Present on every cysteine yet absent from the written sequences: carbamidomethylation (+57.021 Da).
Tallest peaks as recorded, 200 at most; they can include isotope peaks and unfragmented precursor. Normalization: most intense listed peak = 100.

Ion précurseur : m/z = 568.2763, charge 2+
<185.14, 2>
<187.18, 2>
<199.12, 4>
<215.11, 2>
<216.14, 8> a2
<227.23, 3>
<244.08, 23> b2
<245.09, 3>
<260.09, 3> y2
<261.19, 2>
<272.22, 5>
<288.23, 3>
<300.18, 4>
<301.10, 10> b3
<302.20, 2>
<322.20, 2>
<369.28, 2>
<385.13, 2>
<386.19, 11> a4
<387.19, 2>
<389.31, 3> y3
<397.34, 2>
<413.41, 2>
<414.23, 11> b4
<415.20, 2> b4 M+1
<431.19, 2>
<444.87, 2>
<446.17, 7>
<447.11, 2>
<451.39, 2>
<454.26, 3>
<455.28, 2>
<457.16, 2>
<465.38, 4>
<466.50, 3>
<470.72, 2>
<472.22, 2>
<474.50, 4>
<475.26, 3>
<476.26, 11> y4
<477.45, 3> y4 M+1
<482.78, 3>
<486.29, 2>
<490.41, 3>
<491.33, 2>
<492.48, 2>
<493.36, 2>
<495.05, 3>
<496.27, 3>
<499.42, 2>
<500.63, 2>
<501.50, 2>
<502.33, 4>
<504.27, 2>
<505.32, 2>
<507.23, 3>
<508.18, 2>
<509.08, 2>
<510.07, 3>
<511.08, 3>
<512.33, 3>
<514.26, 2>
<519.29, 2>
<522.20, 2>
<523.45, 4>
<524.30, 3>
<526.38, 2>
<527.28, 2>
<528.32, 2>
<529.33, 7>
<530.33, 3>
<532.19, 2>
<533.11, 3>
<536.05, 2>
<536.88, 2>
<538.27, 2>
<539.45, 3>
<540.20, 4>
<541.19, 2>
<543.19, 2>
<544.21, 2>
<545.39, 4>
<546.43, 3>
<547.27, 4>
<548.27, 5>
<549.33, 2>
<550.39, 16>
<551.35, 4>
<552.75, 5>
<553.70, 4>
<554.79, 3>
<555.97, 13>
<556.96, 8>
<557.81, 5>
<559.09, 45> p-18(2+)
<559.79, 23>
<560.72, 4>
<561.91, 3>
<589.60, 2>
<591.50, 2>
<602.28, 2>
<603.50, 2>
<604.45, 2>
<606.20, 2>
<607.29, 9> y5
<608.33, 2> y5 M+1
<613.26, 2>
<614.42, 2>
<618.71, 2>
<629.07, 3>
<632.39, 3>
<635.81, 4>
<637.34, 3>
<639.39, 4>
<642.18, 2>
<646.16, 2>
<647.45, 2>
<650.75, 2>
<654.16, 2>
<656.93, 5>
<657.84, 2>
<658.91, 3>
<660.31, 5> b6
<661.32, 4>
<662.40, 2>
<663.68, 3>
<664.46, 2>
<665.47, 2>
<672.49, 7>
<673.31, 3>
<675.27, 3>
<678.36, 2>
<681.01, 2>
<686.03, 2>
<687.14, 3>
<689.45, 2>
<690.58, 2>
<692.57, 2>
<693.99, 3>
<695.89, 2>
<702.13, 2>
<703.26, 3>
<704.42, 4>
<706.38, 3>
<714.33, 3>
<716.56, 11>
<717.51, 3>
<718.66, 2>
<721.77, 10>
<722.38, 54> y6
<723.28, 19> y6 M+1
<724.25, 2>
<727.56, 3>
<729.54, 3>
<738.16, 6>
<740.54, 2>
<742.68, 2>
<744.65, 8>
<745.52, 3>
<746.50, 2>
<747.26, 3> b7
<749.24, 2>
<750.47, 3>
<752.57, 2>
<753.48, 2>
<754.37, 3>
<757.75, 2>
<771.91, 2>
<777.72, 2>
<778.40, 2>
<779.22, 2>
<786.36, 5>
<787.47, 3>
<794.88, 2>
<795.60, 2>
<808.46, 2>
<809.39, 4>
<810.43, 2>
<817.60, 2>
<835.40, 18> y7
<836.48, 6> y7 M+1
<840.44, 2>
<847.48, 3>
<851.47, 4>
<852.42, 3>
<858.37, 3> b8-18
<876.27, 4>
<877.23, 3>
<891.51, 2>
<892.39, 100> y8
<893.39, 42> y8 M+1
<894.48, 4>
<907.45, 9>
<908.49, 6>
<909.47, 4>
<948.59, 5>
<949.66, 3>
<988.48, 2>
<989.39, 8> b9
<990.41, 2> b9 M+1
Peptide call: GWGLDMSELK (prob. 99%)
PTMs: none
Elemental formula: C50H78N12O16S
Theoretical neutral mass: 1134.5379 Da
Mass error: +0.1 ppm
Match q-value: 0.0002
Measured neutral mass: 1134.538 Da
Residues whose order the peaks leave open: G1-W2

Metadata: In terms of species, the sample is from Ceratopteris richardii. Recorded for this sample: run type: fraction series; material: frond extract; extract: native extract, size exclusion chromatography. Proteins were digested with trypsin. What were the spectra measured on? Orbitrap Fusion. MS2 resolution: low (0.5 m/z tolerance).